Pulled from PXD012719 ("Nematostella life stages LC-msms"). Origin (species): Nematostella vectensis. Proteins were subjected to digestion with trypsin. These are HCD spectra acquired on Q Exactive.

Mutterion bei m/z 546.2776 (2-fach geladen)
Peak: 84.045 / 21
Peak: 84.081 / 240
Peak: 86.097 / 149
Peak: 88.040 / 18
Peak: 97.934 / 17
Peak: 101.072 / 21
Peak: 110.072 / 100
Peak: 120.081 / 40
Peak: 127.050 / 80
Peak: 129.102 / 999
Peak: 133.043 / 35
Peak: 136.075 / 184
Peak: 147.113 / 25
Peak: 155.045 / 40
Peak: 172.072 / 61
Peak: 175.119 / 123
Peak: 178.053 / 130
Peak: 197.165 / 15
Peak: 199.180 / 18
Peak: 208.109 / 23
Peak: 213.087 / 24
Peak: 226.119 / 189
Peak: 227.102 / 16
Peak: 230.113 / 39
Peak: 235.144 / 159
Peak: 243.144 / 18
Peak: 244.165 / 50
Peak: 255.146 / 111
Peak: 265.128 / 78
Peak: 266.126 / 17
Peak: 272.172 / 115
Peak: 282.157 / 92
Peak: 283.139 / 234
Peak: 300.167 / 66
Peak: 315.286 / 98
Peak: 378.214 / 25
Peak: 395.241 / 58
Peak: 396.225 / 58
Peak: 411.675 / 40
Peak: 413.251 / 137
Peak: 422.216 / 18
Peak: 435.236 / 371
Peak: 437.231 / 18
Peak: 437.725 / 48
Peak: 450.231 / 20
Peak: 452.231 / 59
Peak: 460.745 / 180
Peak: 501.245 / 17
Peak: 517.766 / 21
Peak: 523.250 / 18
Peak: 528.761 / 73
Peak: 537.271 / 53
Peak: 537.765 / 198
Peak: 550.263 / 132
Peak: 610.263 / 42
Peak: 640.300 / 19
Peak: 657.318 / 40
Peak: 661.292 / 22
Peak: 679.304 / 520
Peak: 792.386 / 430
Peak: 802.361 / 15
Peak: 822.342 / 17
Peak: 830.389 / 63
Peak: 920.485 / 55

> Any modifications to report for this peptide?
No, there is none to report.

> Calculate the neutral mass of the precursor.
First m/z − 1.00728, then × 2: 1090.541 Da.

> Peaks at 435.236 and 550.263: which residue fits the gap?
The match is aspartate (D): gap 115.027, residue mass 115.027.

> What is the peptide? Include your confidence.
GNKIEDYPR, 99%

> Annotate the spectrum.
679.304 = y(5); 792.386 = y(6); 435.236 = y(3); 84.081 = immonium K-NH3; 283.139 = b(3)-NH3; 537.765 = parent-NH3 2+; 136.075 = immonium Y; 460.745 = y(7) 2+; 86.097 = immonium L/I; 413.251 = b(4); 550.263 = y(4); 175.119 = y(1); 272.172 = y(2); 255.146 = y(2)-NH3; 282.157 = b(3)-H2O; 300.167 = b(3); 172.072 = b(2); 452.231 = y(7)-NH3 2+; 396.225 = b(4)-NH3; 395.241 = b(4)-H2O; 920.485 = y(7); 537.271 = parent-H2O 2+; 657.318 = b(6); 155.045 = b(2)-NH3; 661.292 = y(5)-H2O; 517.766 = y(8) 2+; 84.045 = immonium E-H2O; 640.300 = b(6)-NH3; 243.144 = internal NK; 88.040 = immonium D

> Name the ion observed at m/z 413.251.
The ion observed at m/z 413.251 is b(4). It represents the first 4 residues (GNKI), charge 1+.